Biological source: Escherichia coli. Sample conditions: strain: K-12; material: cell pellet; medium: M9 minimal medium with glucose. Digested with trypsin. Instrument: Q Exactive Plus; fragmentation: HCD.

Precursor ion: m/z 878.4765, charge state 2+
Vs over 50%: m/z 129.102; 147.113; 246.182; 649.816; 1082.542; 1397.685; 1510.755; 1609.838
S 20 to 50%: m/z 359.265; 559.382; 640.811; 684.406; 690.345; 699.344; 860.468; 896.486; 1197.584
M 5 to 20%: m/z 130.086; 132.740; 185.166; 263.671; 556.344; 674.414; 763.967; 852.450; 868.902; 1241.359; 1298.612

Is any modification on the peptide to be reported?
No, there is none to report.

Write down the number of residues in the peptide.
16 amino acid residues.

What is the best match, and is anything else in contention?
1) VVDRLTPDADDTVLVK	near certain

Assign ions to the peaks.
| m/z | ion |
|---|---|
| 129.102 | y1-H2O |
| 130.086 | y1-NH3 |
| 147.113 | y1 |
| 246.182 | y2 |
| 359.265 | y3 |
| 559.382 | y5 |
| 640.811 | b12-H2O^2 |
| 649.816 | b12^2 |
| 674.414 | y6 |
| 684.406 | b6 |
| 690.345 | b13-H2O^2 |
| 699.344 | b13^2 |
| 860.468 | y8 |
| 896.486 | b8 |
| 1082.542 | b10 |
| 1197.584 | b11 |
| 1298.612 | b12 |
| 1397.685 | b13 |
| 1510.755 | b14 |
| 1609.838 | b15 |

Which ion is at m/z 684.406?
It is b6 at m/z 684.406: the first 6 residues (VVDRLT), charge 1+.

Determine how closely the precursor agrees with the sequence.
Error in ppm: -1.7 (calculated m/z 878.4780).

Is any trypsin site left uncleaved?
1, namely after R4.